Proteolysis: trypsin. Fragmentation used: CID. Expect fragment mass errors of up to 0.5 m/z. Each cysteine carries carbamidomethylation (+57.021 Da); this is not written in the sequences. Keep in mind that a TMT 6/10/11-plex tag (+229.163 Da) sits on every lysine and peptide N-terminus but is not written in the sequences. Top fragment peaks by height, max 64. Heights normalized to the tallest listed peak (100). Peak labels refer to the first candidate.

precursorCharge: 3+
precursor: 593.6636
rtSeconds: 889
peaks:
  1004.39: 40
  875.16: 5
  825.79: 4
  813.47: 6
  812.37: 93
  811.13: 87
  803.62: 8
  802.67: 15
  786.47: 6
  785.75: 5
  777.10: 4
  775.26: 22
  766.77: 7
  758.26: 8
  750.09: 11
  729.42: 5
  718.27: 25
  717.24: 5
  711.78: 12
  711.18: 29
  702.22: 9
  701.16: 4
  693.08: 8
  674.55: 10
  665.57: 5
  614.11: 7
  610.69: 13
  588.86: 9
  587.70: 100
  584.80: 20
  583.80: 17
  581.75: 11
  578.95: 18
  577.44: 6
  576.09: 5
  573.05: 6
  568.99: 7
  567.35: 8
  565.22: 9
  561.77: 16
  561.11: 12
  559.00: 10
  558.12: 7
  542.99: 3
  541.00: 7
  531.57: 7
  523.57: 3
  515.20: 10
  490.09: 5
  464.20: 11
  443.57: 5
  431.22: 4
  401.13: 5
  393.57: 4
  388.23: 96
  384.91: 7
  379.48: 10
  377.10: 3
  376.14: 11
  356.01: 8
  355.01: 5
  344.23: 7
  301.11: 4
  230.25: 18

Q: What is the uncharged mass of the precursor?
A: 1777.969 Da [(m/z − 1.00728) × 3].

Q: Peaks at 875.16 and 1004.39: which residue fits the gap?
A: Peak-to-peak difference 129.23; matches glutamate (E), residue mass 129.04.

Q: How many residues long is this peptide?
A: Residues: 13.

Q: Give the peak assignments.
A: y1 +K = 376.14, y5 = 775.26, y5++ = 388.23, y10++ = 610.69, y11++ +Q = 674.55, b1 +N = 344.23, b2 +S = 431.22, b3 +Q = 559.00, b5 +GT = 717.24, b7 +SA = 875.16, b8 +E = 1004.39, b12++ = 702.22, y2-NH3 = 515.20, y5-NH3 = 758.26, y4 or y12++ = 718.27, precursor-H2O+++ = 587.70, y1 13C = 377.10

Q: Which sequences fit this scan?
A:
1. NSQGTSAEGSVRK | 0.99

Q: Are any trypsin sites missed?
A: 1 missed, following R12.

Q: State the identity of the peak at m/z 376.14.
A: The signal at m/z 376.14 is annotated y1: the last residue (K), charge 1+.

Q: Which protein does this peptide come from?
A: Golgin subfamily A member 3 (Golga3, P55937), residues 106 to 118.